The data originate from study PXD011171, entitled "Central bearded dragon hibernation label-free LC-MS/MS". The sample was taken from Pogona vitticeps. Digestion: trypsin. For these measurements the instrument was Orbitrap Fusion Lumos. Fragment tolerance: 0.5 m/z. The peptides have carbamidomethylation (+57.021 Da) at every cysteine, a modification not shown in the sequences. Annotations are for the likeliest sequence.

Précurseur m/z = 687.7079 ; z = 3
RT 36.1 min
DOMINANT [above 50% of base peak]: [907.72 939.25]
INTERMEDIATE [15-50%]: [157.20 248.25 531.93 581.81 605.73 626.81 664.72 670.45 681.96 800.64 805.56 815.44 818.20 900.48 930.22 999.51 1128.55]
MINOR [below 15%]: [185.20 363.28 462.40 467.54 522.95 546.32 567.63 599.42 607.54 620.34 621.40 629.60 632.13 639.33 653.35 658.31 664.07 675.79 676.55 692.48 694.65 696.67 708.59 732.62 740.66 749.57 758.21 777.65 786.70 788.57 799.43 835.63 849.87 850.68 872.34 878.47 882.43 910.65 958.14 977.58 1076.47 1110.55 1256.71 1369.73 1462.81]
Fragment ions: 248.25 y2 +TK, 363.28 y3 +D, 462.40 y4 +V, 599.42 y5 +H, 670.45 y6 +A, 799.43 y7 +E, 900.48 y8 +T, 999.51 y9 +V, 1128.55 y10 +E, 1256.71 y11 +K, 1369.73 y12 +I, 749.57 y13++ +Q, 818.20 y14++ +H, 910.65 y16++ +GK, 607.54 y16+++, 939.25 y17++ +G, 626.81 y17+++, 664.07 y18+++ +L, 185.20 b2 +AL, 692.48 b7, 805.56 b8 +I, 467.54 b9++ +K, 531.93 b10++ +E, 581.81 b11++ +V, 632.13 b12++ +T, 696.67 b13++ +E, 1462.81 b14 +A, 800.64 b15++ +H, 849.87 b16++ +V, 907.72 b17++ +D, 605.73 b17+++, 958.14 b18++ +T, 639.33 b18+++, 653.35 y6-NH3, 1110.55 y10-H2O, 676.55 y12-H2O++, 740.66 y13-H2O++, 930.22 y17-H2O++, 788.57 b8-NH3, 522.95 b10-H2O++, 157.20 a2, 882.43 y15++ or y8-H2O, 681.96 parent-H2O+++
Plausible peptides:
1. ALGGKHQIKEVTEAHVDTK (0.99)
Monoisotopic mass: 2060.1015 Da
Backbone bonds with an ion: 17 of 18
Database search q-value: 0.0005
From protein: Glutamine amidotransferase-like class 1 domain-containing protein 3, mitochondrial (GATD3, A0ABM5FY16)
Location: 213-231
Organism: Pogona vitticeps
Stretches of unproven order: G4-K5